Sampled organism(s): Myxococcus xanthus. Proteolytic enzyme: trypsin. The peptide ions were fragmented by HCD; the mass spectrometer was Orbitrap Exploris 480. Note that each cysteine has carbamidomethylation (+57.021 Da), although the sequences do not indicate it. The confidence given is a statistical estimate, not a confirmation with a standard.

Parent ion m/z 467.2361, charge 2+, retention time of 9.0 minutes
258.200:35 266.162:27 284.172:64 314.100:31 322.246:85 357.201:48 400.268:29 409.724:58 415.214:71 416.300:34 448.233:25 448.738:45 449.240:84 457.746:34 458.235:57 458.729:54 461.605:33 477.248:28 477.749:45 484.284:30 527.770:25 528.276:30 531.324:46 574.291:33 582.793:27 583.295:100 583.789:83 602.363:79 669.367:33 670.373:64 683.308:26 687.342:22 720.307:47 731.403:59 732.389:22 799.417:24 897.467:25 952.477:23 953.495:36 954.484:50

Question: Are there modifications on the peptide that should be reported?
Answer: None.

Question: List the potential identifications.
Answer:
  DSEADKLR | firm

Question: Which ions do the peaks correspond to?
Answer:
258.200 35 none
266.162 27 y4++
284.172 64 none
314.100 31 b3-H2O
322.246 85 none
357.201 48 y6-H2O++
400.268 29 none
409.724 58 y7++
415.214 71 none
416.300 34 y3
448.233 25 none
448.738 45 none
449.240 84 none
457.746 34 none
458.235 57 prec-H2O++
458.729 54 prec-NH3++
461.605 33 none
477.248 28 none
477.749 45 none
484.284 30 none
527.770 25 none
528.276 30 none
531.324 46 y4
574.291 33 none
582.793 27 none
583.295 100 none
583.789 83 none
602.363 79 y5
669.367 33 none
670.373 64 none
683.308 26 none
687.342 22 none
720.307 47 none
731.403 59 y6
732.389 22 none
799.417 24 none
897.467 25 none
952.477 23 none
953.495 36 none
954.484 50 none

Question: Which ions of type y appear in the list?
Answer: y3, y4, y5, y6 and y7.